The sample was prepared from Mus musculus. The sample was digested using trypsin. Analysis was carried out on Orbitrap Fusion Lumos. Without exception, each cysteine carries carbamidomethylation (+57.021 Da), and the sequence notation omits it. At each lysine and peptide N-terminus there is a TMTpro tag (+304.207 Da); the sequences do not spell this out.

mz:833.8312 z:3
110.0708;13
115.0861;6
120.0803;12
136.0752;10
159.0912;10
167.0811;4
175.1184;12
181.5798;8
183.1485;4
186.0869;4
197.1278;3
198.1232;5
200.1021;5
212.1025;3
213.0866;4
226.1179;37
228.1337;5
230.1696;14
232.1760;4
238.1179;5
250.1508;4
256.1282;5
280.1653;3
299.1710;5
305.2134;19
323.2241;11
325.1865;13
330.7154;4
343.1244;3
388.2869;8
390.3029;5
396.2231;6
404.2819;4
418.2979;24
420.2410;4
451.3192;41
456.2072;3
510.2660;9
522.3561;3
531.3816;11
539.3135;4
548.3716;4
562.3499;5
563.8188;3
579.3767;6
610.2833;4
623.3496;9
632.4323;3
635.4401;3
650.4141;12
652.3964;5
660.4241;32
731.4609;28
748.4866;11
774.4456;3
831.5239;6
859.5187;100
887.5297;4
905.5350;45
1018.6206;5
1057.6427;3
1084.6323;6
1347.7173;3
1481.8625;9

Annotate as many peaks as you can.
451.3192 (y1+) | 579.3767 (y2+) | 650.4141 (y3+) | 905.5350 (y6+) | 1018.6206 (y7+) | 418.2979 (b1+) | 531.3816 (b2+) | 660.4241 (b3+) | 731.4609 (b4+) | 859.5187 (b5+) | 1084.6323 (b7+) | 1481.8625 (b11+) | 562.3499 (y2-NH3+) | 887.5297 (y6-H2O+) | 390.3029 (a1+) | 632.4323 (a3+) | 831.5239 (a5+) | 186.0869 (int(AN)) | 198.1232 (int(QP-CO)) | 200.1021 (int(AQ)) | 226.1179 (int(QP)) | 228.1337 (int(QV)) | 238.1179 (int(PSA-H2O)) | 256.1282 (int(PSA)) | 299.1710 (int(QVA)) | 325.1865 (int(PQV)) | 396.2231 (int(PQVA)) | 510.2660 (int(PQVAN)) | 623.3496 (int(PQVANL)) | 305.2134 (cleaved tag)

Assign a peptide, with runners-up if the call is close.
{"LLEAQPQVANLLPSAAQK": 0.99}

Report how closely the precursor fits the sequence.
The m/z calculates to 833.8312, so the error is 0.0 ppm.

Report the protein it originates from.
EH domain-binding protein 1 (Ehbp1, Q69ZW3), residues 957 to 974.